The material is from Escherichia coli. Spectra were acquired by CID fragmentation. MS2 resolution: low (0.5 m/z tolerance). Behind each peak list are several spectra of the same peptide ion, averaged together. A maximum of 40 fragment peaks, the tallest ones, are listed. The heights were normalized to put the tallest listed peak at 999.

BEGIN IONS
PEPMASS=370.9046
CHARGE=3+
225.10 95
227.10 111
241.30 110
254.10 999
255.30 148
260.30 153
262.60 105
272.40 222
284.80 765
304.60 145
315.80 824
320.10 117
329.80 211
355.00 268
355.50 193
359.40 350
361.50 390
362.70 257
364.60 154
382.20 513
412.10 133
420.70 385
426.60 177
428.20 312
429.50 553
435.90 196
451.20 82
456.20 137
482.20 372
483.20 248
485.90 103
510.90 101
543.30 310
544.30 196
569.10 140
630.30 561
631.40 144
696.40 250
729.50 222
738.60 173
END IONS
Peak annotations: 260.30 y2 +LK | 543.30 y5 +GII | 272.40 y5++ | 630.30 y6 +S | 315.80 y6++ | 729.50 y7 +V | 429.50 y8++ +Q | 254.10 b2 +RP | 382.20 b3 +Q | 241.30 b4++ +V | 284.80 b5++ +S | 631.40 y6 iso1
First choice: RPQVSGIILK
Chance of being right: 99%
Not ruled out: -
Mods: none | Monoisotopic mass: 1109.6921 Da | Share of listed intensity explained: 49% | Cleavages seen: 5 of 9 | Protein match: Multidrug efflux pump subunit AcrA (acrA, P0AE06) | Residues: 69-78